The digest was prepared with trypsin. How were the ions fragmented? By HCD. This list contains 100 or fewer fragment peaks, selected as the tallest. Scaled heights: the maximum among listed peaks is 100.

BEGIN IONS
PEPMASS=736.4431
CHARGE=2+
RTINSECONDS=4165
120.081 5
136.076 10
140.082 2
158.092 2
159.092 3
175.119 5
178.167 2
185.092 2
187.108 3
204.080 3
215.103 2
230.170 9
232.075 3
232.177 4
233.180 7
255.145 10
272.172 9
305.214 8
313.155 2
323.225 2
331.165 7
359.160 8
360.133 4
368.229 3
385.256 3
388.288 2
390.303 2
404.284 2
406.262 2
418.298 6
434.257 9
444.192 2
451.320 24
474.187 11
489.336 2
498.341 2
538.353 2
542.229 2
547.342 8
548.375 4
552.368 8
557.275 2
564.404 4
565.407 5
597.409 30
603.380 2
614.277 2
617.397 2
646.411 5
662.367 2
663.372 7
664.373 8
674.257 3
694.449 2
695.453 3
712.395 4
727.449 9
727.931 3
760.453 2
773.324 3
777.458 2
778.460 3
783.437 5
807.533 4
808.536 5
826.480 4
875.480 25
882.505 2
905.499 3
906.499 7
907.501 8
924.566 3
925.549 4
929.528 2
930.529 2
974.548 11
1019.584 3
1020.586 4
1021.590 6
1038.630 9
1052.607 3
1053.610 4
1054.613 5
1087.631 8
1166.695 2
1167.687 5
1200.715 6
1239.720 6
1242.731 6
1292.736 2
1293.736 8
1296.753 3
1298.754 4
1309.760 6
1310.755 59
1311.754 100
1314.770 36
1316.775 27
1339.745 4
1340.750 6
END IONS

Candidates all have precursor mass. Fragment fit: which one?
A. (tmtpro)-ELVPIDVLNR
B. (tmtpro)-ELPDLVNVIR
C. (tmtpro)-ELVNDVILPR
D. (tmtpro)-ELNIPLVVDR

C
Matches among the b and y ions: 7 for A, 5 for B, 16 for C and 6 for D.

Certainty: 0.99
Peak identities: 597.409 (y(5)+), 875.480 (b(5)+), 974.548 (b(6)+), 255.145 (y(2)-NH3+), 272.172 (y(2)+), 1038.630 (y(9)+), 434.257 (b(1)+), 547.342 (b(2)+), 305.214 (cleaved tag), 1087.631 (b(7)+), 1200.715 (b(8)+), 175.119 (y(1)+), 646.411 (b(3)+), 925.549 (y(8)+), 826.480 (y(7)+), 385.256 (y(3)+), 368.229 (y(3)-NH3+), 727.931 (prec-NH3++), 498.341 (y(4)+), 760.453 (b(4)+), 158.092 (y(1)-NH3+), 406.262 (a(1)+)